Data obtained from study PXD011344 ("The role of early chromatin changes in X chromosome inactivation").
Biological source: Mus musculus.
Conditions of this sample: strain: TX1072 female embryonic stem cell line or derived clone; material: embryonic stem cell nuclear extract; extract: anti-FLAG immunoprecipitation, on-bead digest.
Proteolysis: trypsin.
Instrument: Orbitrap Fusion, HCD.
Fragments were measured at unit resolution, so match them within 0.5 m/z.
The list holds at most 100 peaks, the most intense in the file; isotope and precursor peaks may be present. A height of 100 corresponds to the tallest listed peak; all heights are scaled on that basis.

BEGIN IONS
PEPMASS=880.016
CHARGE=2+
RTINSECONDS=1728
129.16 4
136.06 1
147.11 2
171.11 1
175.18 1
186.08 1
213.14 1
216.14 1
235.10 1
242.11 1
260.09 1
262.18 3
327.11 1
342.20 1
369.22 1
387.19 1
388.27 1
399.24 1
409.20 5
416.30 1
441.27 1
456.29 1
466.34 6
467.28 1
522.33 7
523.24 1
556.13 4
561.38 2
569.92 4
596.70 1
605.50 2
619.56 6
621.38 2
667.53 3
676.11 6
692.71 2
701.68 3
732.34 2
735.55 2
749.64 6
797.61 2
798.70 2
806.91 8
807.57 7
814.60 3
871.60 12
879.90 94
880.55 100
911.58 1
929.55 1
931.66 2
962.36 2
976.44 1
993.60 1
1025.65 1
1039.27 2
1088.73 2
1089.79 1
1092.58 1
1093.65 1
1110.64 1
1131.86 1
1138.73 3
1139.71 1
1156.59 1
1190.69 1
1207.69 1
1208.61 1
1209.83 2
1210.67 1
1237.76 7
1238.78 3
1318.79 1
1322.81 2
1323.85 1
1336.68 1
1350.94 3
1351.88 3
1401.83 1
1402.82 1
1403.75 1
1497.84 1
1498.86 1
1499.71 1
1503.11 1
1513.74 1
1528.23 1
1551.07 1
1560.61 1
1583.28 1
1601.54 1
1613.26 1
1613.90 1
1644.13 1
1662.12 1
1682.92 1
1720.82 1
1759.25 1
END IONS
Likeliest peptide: GKVRDKLNNLVLFDK
Conf.: 99%
Not ruled out: none in contention
Mods: none
Formula: C79H135N23O22
Source protein: Small ribosomal subunit protein eS25 (Rps25, P62852)
Position in protein: 38-52
Measured neutral mass: 1758.017 Da
Residues whose order the peaks leave open: G1-K2, V3-R4, D5-L7
Annotated peaks: 806.91 b14++, 522.33 y4, 1237.76 b11, 676.11 b12++, 619.56 b11++, 749.64 b13++, 409.20 y3, 569.92 b10++, 129.16 y1-H2O, 262.18 y2, 1238.78 b11 M+1, 1350.94 b12, 1138.73 b10, 1351.88 b12 M+1, 621.38 y5, 147.11 y1, 797.61 b7, 1139.71 b10 M+1, 523.24 y4 M+1, 911.58 b8, 1025.65 b9, 456.29 b8++, 441.27 b4, 186.08 b2, 1110.64 a10, 399.24 b7++, 1497.84 b13, 1318.79 y11, 1498.86 b13 M+1